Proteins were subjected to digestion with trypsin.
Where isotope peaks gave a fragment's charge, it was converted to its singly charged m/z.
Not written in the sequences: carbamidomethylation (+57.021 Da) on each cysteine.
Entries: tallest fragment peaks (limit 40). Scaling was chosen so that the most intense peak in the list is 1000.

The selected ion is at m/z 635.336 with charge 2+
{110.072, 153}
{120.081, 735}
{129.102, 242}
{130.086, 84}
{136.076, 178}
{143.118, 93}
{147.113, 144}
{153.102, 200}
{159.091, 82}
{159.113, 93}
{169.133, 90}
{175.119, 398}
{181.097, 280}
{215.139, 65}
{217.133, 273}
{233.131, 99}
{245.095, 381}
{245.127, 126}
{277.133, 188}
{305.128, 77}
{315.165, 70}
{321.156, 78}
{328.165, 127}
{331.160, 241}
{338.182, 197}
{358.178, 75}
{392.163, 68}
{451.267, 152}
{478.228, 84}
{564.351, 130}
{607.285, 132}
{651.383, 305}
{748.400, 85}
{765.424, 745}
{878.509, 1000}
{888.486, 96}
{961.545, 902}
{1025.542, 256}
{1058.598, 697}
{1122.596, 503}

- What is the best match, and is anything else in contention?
  FPM[+15.9949]LNSLIYR
How sure: firm, 99%

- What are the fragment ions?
  878.509 → y7
961.545 → y8-CH4SO
765.424 → y6
120.081 → immonium F
1058.598 → y9-CH4SO
1122.596 → y9
175.119 → y1
245.095 → PM[+15.9949] internal
651.383 → y5
217.133 → a2
1025.542 → y8
338.182 → y2
136.076 → immonium Y
451.267 → y3
564.351 → y4
328.165 → b3-CH4SO
245.127 → b2
748.400 → y6-NH3
321.156 → y2-NH3
358.178 → PM[+15.9949]L internal
315.165 → LNS internal
392.163 → b3